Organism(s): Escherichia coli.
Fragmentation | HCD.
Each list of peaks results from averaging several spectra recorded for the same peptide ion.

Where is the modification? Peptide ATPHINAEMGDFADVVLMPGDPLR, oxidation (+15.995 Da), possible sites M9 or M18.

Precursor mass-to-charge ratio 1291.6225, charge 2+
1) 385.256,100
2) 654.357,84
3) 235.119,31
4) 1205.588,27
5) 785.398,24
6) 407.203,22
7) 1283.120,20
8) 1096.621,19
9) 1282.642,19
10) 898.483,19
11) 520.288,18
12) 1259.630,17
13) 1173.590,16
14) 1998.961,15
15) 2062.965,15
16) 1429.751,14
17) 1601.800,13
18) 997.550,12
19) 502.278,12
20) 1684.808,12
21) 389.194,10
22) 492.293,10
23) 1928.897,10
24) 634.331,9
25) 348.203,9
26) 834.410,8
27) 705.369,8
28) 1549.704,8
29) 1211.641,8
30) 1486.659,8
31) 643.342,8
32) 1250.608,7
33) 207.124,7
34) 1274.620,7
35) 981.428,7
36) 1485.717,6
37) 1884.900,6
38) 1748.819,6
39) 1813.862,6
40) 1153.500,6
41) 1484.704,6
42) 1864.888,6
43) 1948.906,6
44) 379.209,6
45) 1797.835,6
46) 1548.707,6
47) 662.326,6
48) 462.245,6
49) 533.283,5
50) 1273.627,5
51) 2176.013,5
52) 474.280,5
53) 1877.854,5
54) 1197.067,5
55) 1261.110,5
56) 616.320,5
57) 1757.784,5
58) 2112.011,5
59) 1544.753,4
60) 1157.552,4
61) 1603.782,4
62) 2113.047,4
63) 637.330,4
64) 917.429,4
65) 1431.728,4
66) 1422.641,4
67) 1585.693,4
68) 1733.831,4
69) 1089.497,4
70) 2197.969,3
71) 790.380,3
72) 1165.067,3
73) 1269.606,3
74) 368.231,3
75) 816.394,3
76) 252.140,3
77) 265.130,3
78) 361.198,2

The modification is located at M9, i.e. ATPHINAEM(+15.99)GDFADVVLMPGDPLR. ion(s): y7 at 785.398, y8 at 898.483 and y10 at 1096.621 | fits: M9 | does not fit: M18.

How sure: confident, 99%
Ions assigned: 207.124 [internal PH-CO]; 235.119 [internal PH]; 252.140 [b3-H2O]; 348.203 [internal PHI]; 368.231 [y3-NH3]; 379.209 [a4]; 385.256 [y3]; 389.194 [b4-H2O]; 407.203 [b4]; 462.245 [internal PHIN]; 492.293 [a5]; 502.278 [b5-H2O]; 520.288 [b5]; 533.283 [internal PHINA]; 616.320 [b6-H2O]; 634.331 [b6]; 637.330 [y6-NH3]; 654.357 [y6]; 662.326 [internal PHINAE]; 705.369 [b7]; 785.398 [y7]; 816.394 [b8-H2O]; 834.410 [b8]; 898.483 [y8]; 981.428 [b9]; 997.550 [y9]; 1089.497 [b11-CH4SO]; 1096.621 [y10]; 1153.500 [b11]; 1173.590 [y22-CH4SO²⁺]; 1197.067 [y22-NH3²⁺]; 1205.588 [y22²⁺]; 1211.641 [y11]; 1259.630 [parent-CH4SO²⁺]; 1283.120 [parent-NH3²⁺]; 1422.641 [b14-CH4SO]; 1429.751 [y13]; 1486.659 [b14]; 1544.753 [y14]; 1585.693 [b15]; 1601.800 [y15]; 1733.831 [b17-CH4SO]; 1748.819 [y16]; 1797.835 [b17]; 1813.862 [y17-CH4SO]; 1864.888 [b18-CH4SO]; 1877.854 [y17]; 1884.900 [y18-CH4SO]; 1928.897 [b18]; 1948.906 [y18]; 1998.961 [y19-CH4SO]; 2062.965 [y19]; 2176.013 [y20]; 2197.969 [b21]